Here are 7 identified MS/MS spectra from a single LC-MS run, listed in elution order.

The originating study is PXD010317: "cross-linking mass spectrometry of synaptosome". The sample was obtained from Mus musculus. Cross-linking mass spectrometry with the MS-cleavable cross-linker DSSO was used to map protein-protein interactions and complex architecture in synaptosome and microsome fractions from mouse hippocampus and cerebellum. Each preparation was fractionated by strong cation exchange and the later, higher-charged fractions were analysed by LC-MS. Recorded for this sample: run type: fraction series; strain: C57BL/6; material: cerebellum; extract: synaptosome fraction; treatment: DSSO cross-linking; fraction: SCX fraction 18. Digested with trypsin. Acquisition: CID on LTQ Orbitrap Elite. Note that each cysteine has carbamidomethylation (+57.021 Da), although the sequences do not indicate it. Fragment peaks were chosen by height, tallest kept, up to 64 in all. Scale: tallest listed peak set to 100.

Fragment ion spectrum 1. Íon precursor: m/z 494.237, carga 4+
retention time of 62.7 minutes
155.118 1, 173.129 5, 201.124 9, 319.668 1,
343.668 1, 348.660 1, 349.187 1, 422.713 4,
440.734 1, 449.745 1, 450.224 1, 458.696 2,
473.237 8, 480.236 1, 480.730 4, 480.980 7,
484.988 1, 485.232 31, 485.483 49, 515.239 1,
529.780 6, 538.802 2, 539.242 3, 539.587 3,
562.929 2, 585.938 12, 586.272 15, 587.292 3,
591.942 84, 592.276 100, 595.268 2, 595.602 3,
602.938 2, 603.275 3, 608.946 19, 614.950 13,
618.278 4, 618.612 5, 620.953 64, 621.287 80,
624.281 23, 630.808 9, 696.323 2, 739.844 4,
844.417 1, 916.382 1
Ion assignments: 450.224 = y4, 844.417 = y8, 422.713 = y8 2+, 473.237 = y9 2+ +T, 529.780 = y10 2+ +L, 587.292 = y11 2+ +D, 630.808 = y12 2+ +S, 696.323 = y13 2+ +M, 739.844 = y14 2+ +S, 562.929 = y16 3+ +AH, 591.942 = y17 3+ +S, 620.953 = y18 3+ +S, 201.124 = b2 +LS, 916.382 = b9, 458.696 = b9 2+, 515.239 = b10 2+ +L, 348.660 = b7-H2O 2+, 173.129 = a2, 592.276 = y17 3+ isotope, 621.287 = y18 3+ isotope
Leading candidate: LSSAHSMSDLTGSHLSSEK - high, 99%

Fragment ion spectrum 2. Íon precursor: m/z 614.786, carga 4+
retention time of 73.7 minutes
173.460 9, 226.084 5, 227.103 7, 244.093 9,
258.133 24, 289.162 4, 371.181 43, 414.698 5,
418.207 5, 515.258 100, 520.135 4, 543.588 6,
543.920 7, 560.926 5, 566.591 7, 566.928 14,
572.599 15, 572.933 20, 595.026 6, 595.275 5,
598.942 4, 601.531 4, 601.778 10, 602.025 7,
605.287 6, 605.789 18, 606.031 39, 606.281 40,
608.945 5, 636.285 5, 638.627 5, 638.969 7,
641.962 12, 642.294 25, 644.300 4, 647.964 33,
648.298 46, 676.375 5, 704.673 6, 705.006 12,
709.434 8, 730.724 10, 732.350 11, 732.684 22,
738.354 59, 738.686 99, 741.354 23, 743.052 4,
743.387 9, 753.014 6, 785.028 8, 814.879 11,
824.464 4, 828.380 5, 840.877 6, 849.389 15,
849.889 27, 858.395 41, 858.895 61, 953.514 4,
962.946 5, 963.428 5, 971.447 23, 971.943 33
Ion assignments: 289.162 = y2 +NR, 418.207 = y3 +E, 515.258 = y4 +P, 258.133 = y4 2+, 644.300 = y5 +E, 741.354 = y6 +P, 371.181 = y6 2+, 828.380 = y7 +S, 414.698 = y7 2+, 704.673 = y18 3+, 738.354 = y19 3+ +T, 244.093 = b2 +NE, 814.879 = b14 2+, 543.588 = b14 3+, 858.395 = b15 2+ +S, 572.599 = b15 3+, 971.447 = b17 2+ +PE, 647.964 = b17 3+, 226.084 = b2-H2O, 849.389 = b15-H2O 2+, 849.889 = b15-NH3 2+, 227.103 = int PE, 543.920 = b14 3+ isotope, 572.933 = b15 3+ isotope, 648.298 = b17 3+ isotope, 705.006 = y18 3+ isotope, 738.686 = y19 3+ isotope, 858.895 = b15 2+ isotope, 971.943 = b17 2+ isotope
Leading candidate: NETSATHQFVHTFQSPEPENR - fairly high, 90%

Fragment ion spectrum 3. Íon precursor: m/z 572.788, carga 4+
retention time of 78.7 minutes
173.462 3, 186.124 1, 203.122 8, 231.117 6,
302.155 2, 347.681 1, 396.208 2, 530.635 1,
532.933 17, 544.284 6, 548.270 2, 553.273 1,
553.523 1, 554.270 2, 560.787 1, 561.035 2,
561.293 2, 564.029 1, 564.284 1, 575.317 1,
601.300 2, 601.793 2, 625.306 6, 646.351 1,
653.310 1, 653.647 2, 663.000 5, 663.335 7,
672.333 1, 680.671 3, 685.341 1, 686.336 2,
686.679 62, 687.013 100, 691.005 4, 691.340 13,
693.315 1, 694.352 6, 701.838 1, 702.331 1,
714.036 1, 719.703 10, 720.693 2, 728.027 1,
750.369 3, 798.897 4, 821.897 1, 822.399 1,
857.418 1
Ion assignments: 575.317 = y6, 646.351 = y7 +A, 544.284 = y11 2+, 663.335 = y13 2+ +TH, 554.270 = y16 3+ +YDG, 625.306 = y18 3+ +GR, 663.000 = y19 3+ +I, 686.679 = y20 3+ +A, 719.703 = y21 3+ +V, 231.117 = b2 +MV, 302.155 = b3 +A, 601.300 = b11 2+, 821.897 = b15 2+, 548.270 = b15 3+, 857.418 = b16 2+ +A, 186.124 = y2-H2O, 203.122 = a2, 687.013 = y20 3+ isotope, 822.399 = b15 2+ isotope
Leading candidate: MVAIGRYDGTHPCLAAATQAGK - fairly high, 90%

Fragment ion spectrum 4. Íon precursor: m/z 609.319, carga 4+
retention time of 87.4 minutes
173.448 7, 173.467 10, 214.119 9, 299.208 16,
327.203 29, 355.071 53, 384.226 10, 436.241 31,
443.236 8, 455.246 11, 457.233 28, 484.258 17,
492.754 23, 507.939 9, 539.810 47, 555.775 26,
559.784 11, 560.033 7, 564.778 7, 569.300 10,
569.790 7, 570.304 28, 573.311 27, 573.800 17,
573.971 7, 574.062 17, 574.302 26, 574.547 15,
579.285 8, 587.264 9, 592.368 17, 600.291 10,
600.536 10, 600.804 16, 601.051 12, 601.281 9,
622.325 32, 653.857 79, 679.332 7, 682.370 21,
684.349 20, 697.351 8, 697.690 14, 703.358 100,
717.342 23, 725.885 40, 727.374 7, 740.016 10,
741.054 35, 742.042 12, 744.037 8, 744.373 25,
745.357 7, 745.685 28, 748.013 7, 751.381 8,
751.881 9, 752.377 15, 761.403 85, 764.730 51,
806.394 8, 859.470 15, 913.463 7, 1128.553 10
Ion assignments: 539.810 = y9 2+, 653.857 = y11 2+ +PM, 436.241 = y11 3+, 682.370 = y12 2+ +G, 455.246 = y12 3+, 725.885 = y13 2+ +S, 484.258 = y13 3+, 761.403 = y14 2+ +A, 507.939 = y14 3+, 859.470 = y16 2+ +PV, 573.311 = y16 3+, 622.325 = y17 3+ +M[Oxidation], 684.349 = y18 3+ +W, 703.358 = y19 3+ +G, 741.054 = y20 3+ +I, 764.730 = y21 3+ +A, 573.800 = y21 4+, 214.119 = b3 +AAA, 327.203 = b4 +I, 384.226 = b5 +G, 570.304 = b6 +W, 717.342 = b7 +M[Oxidation], 913.463 = b9 +PV, 1128.553 = b12 +ASG, 299.208 = a4
Leading candidate: AAAIGWM[Oxidation]PVASGPMPAPPRQERK - high, 99%

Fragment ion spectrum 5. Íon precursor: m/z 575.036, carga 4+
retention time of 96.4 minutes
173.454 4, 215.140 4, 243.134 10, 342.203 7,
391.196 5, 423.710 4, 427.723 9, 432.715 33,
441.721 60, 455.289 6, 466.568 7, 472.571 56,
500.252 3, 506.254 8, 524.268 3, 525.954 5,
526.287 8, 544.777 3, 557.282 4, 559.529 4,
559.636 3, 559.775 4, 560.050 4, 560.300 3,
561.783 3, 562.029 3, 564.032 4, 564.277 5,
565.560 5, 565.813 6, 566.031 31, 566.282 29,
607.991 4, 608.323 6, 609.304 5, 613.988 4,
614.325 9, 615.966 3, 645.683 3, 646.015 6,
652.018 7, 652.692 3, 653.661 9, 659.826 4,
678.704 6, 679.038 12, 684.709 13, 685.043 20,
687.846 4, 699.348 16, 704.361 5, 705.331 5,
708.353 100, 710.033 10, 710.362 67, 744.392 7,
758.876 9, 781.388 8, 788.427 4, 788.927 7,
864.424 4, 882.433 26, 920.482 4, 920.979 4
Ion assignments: 557.282 = y5, 544.777 = y10 2+, 609.304 = y11 2+ +E, 659.826 = y12 2+ +T, 708.353 = y13 2+ +P, 472.571 = y13 3+, 758.876 = y14 2+ +T, 506.254 = y14 3+, 500.252 = y19 4+, 704.361 = y20 3+ +L, 781.388 = b8, 391.196 = b8 2+, 882.433 = b9 +T, 441.721 = b9 2+, 699.348 = y13-H2O 2+, 864.424 = b9-H2O, 432.715 = b9-H2O 2+, 215.140 = int LT, 243.134 = int EL
Leading candidate: GELHSGSLTPTESIMSLGTHSR - fairly high, 90%

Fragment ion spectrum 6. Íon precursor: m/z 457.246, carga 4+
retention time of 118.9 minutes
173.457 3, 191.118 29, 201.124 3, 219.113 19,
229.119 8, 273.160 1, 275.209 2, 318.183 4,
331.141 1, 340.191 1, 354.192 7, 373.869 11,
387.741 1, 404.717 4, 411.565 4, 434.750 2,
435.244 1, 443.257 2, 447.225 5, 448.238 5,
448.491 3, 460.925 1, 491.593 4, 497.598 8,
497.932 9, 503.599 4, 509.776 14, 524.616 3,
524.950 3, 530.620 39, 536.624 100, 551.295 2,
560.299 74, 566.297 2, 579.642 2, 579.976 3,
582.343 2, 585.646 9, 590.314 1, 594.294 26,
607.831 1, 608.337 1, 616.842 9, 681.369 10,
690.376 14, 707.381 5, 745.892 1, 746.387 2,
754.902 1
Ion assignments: 275.209 = y2 +KK, 387.741 = y6 2+, 509.776 = y8 2+ +DE, 560.299 = y9 2+ +T, 373.869 = y9 3+, 616.842 = y10 2+ +L, 411.565 = y10 3+, 690.376 = y11 2+ +F, 754.902 = y12 2+ +E, 503.599 = y12 3+, 536.624 = y13 3+ +V, 585.646 = y14 3+ +F, 219.113 = b2 +AF, 318.183 = b3 +V, 447.225 = b4 +E, 594.294 = b5 +F, 707.381 = b6 +L, 443.257 = y7-H2O 2+, 551.295 = y9-H2O 2+, 607.831 = y10-H2O 2+, 681.369 = y11-H2O 2+, 745.892 = y12-H2O 2+, 746.387 = y12-NH3 2+, 191.118 = a2, 566.297 = a5, 201.124 = int VE-CO, 229.119 = int VE, 608.337 = y10-H2O 2+ isotope
Leading candidate: AFVEFLTDEIKEEKK - high, 99%

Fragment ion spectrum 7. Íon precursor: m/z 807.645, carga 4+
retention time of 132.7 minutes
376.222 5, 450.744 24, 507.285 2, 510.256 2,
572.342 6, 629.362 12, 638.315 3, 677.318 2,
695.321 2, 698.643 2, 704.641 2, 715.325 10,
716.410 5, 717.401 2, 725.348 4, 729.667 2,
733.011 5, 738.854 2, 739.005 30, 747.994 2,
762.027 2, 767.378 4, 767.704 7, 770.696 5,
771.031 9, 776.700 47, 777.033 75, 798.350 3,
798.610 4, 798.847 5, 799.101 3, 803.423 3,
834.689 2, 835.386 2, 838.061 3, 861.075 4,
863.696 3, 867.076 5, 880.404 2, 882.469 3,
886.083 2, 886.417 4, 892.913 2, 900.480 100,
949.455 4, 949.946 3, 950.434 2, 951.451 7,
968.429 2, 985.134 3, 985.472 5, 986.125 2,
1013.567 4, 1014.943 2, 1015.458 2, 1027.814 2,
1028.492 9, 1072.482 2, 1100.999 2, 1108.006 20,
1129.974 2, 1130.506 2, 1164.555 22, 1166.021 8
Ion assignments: 376.222 = y3 +TQK, 572.342 = y5 +PV, 629.362 = y6 +G, 803.423 = y8 +SS, 900.480 = y9 +P, 450.744 = y9 2+, 1013.567 = y10 +L, 507.285 = y10 2+, 835.386 = b15 2+, 892.913 = b16 2+ +D, 949.455 = b17 2+ +L, 1072.482 = b19 2+ +MD, 715.325 = b19 3+, 1108.006 = b20 2+ +A, 739.005 = b20 3+, 1164.555 = b21 2+ +L, 776.700 = b21 3+, 838.061 = b23 3+ +PS, 867.076 = b24 3+ +S, 886.083 = b25 3+ +G, 951.451 = b27 3+ +PV, 985.134 = b28 3+ +T, 1027.814 = b29 3+ +Q, 882.469 = y9-H2O, 777.033 = b21 3+ isotope, 886.417 = b25 3+ isotope, 985.472 = b28 3+ isotope
Leading candidate: ACCKPGSHSQQTTLLDLMDALPSSGPVTQK - fairly high, 90%
Further peaks fit a co-eluting peptide: MTVAHMWFDNQIHEADTTEDQSGATFDK, 4+, precursor 807.10. Ions: 510.256 = y4, 638.315 = y6, 725.348 = y7, 968.429 = y9